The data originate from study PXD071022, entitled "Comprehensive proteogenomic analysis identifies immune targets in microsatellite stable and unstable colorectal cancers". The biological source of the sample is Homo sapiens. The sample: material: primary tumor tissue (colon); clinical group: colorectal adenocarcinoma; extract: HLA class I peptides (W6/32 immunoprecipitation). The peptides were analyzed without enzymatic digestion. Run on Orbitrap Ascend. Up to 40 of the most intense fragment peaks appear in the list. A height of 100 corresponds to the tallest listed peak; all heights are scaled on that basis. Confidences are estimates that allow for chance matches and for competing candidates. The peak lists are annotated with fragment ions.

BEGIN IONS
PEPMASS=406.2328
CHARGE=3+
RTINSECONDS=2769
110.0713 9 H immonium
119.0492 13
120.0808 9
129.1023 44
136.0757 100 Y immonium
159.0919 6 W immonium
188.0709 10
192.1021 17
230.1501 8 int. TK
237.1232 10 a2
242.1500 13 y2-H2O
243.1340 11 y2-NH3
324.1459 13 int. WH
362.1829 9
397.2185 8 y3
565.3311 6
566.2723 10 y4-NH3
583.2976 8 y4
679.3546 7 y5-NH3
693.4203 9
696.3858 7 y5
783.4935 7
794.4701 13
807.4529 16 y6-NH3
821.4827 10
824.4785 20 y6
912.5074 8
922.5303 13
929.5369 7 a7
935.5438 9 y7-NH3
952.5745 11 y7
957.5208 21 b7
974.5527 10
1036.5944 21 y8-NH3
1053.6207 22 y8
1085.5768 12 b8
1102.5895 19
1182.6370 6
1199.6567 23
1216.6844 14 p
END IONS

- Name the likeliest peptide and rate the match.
  YTKKLWHQL
Confidence in the match: almost certain, 99%